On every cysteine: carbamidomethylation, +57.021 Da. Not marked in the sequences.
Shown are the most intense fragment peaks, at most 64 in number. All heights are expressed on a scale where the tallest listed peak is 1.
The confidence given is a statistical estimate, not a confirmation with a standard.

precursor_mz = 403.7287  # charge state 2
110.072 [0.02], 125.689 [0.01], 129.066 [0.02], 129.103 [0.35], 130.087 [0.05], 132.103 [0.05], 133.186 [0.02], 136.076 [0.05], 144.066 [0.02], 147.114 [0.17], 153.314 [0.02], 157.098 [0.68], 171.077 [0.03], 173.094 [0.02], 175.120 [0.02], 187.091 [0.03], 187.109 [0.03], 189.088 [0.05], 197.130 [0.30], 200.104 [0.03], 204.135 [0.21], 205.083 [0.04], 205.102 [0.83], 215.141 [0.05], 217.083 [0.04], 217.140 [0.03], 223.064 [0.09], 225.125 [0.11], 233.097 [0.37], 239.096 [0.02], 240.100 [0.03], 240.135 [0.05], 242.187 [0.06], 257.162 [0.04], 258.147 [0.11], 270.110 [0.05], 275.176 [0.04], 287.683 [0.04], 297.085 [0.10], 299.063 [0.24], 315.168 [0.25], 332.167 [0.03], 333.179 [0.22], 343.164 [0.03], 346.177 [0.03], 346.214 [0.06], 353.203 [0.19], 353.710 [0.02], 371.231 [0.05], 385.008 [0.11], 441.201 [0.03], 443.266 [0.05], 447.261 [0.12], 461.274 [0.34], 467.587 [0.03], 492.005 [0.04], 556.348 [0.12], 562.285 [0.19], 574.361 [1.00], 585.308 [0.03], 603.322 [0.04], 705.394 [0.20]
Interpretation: TMIKEGK (confidence 0.99)
Formula: C34H63N9O11S; Intensity explained: 62%; Source protein: Ankyrin repeat and SOCS box protein 2 (ASB2, Q96Q27); Species: Homo sapiens; Precursor neutral mass: 805.443 Da; Stretches of unproven order: none
Explained peaks: {"147.114": "y1", "204.135": "y2", "333.179": "y3", "461.274": "y4", "574.361": "y5", "287.683": "y5(2+)", "705.394": "y6", "353.203": "y6(2+)", "233.097": "b2", "603.322": "b5", "129.103": "y1-18", "130.087": "y1-17", "187.109": "y2-17", "315.168": "y3-18", "443.266": "y4-18", "556.348": "y5-18", "585.308": "b5-18", "205.102": "a2", "240.135": "internal-KE-18", "242.187": "internal-IK", "258.147": "internal-KE", "371.231": "internal-IKE"}

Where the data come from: In terms of species, the sample is from Homo sapiens. The proteins had been digested by trypsin. Fragmentation technique: HCD.